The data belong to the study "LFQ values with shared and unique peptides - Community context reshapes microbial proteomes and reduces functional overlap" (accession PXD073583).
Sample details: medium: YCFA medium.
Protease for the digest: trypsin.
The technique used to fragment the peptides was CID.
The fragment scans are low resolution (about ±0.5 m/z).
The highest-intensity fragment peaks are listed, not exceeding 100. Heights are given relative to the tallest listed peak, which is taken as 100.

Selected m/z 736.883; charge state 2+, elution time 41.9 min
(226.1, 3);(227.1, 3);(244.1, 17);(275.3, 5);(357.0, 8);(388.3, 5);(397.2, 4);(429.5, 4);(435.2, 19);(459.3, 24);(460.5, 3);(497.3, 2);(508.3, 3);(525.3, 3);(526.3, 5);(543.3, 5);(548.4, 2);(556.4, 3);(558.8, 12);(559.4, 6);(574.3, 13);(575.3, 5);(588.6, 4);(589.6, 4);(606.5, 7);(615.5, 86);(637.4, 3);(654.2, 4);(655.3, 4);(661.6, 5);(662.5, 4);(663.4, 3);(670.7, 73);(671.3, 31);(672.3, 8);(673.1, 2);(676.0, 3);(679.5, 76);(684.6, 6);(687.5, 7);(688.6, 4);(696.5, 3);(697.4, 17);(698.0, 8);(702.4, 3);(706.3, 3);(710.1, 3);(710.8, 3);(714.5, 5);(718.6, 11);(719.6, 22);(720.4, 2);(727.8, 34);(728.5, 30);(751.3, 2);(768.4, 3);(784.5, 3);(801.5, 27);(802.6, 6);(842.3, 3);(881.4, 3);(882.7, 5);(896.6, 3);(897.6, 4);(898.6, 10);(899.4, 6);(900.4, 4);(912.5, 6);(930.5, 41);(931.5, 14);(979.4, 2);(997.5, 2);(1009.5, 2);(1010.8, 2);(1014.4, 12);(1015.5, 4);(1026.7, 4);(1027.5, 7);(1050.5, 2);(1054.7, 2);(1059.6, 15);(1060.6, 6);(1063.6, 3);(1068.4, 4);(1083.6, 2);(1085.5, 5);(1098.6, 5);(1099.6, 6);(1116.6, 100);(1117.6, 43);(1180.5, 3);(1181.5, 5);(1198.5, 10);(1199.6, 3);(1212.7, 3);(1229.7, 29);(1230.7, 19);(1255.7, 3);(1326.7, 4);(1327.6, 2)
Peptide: DQLGEENLDALKK - almost certain
Chemical formula: C62H105N17O24
Bonds covered: 12 of 12
Taxon: Butyrivibrio fibrisolvens
Order not fixed by the main ion series: none
Interpreted peaks:
b2-H2O	226.1
b2	244.1
y2	275.3
y3	388.3
b4-NH3	397.2
y4	459.3
y4 M+1	460.5
b5-H2O	525.3
b5-NH3	526.3
b5	543.3
y5-H2O	556.4
y10++	558.8
y5	574.3
y5 M+1	575.3
y11++	615.5
b6-H2O	654.2
y12++	679.5
y6	687.5
y6 M+1	688.6
parent-H2O++	727.8
b7-H2O	768.4
y7-NH3	784.5
y7	801.5
y7 M+1	802.6
b8-H2O	881.4
y8-H2O	912.5
y8	930.5
y8 M+1	931.5
b9-NH3	997.5
b9	1014.4
b9 M+1	1015.5
y9	1059.6
y9 M+1	1060.6
b10-NH3	1068.4
b10	1085.5
y10-H2O	1098.6
y10-NH3	1099.6
y10	1116.6
y10 M+1	1117.6
b11-H2O	1180.5
b11-NH3	1181.5
b11	1198.5
b11 M+1	1199.6
y11-NH3	1212.7
y11	1229.7
y11 M+1	1230.7
b12	1326.7
b12 M+1	1327.6